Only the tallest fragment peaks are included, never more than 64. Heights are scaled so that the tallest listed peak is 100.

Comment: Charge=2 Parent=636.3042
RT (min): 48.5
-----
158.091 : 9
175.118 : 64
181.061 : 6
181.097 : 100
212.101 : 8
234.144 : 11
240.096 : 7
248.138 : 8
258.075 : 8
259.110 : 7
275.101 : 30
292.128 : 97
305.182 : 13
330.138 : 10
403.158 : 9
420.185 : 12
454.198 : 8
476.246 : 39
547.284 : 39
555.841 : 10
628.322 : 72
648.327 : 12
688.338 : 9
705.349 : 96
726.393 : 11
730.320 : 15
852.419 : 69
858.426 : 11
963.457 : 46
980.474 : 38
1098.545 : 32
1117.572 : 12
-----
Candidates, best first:
1. YQQFGTAGNASK: 99%
Formula: C55H82N16O19
Matched intensity: 57%
Bond coverage: 8 of 11
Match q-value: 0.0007
Precursor neutral mass: 1270.594 Da
Residues the ladder does not order: Y1-Q2, G8-N9, S11-K12
Marked peaks: y(2) = 234.144, b(2)-NH3 = 275.101, b(2) = 292.128, y(3) = 305.182, internal GNAS = 330.138, b(3)-NH3 = 403.158, b(3) = 420.185, y(5) = 476.246, y(6) = 547.284, y(7) = 648.327, y(8) = 705.349, y(9) = 852.419, y(10)-NH3 = 963.457, y(10) = 980.474

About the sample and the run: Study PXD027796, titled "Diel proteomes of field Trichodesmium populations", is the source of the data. Field populations of the nitrogen-fixing cyanobacterium Trichodesmium were sampled over a diel cycle in the subtropical Atlantic to follow day-night oscillations of the proteome. Colonies were collected in biological triplicate at several time points, and the study asks how photosynthesis and nitrogen fixation can occur together during the day. Recorded for this sample: organism: Trichodesmium; material: colonies of mixed morphology; setting: open ocean surface, subtropical Atlantic; extract: SDS protein extract, tryptic digest. Cleaved with trypsin. Recorded on Q Exactive HF.